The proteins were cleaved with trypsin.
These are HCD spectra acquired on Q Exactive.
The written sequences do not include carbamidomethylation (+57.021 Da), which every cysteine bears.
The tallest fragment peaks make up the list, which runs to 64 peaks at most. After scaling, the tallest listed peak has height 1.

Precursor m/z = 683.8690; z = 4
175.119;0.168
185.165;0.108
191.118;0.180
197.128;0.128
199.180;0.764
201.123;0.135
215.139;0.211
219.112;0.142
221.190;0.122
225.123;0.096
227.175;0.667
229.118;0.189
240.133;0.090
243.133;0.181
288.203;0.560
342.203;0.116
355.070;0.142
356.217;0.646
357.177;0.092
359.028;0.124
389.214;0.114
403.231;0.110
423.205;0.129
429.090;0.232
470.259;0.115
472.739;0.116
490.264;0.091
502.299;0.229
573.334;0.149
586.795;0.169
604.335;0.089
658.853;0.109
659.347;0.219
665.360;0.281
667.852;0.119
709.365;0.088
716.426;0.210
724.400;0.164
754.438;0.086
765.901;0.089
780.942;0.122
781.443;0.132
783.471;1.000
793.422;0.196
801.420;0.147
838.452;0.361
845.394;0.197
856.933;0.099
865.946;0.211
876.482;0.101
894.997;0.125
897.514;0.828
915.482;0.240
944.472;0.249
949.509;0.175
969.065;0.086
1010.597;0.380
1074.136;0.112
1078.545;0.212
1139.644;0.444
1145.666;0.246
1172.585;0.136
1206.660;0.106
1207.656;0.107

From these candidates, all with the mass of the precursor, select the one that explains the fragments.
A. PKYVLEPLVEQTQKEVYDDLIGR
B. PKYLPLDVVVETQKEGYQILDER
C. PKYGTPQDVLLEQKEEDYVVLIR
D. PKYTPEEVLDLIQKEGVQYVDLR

Chosen: D (PKYTPEEVLDLIQKEGVQYVDLR).

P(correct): 99%
Fragment ions: 175.119 (y1+); 288.203 (y2+); 342.203 (int(EVL)); 389.214 (b3+); 403.231 (y3+); 423.205 (b7++); 470.259 (int(DLIQ)); 472.739 (b8++); 490.264 (b4+); 502.299 (y4+); 586.795 (b10++); 658.853 (y11-H2O++); 659.347 (y11-NH3++); 665.360 (y5+); 667.852 (y11++); 724.400 (y12++); 780.942 (y13++); 781.443 (y13++ isotope); 793.422 (y6+); 838.452 (y14++); 845.394 (b7+); 894.997 (y15++); 944.472 (b8+); 949.509 (y8+); 1078.545 (y9+); 1172.585 (b10+); 1206.660 (y10+); 1207.656 (y10+ isotope)
Probable co-eluting peptide: LLEINPLAIVDR (2+), giving 227.175 (b2+); 356.217 (b3+); 573.334 (y5+); 783.471 (y7+); 897.514 (y8+); 1010.597 (y9+); 1139.644 (y10+)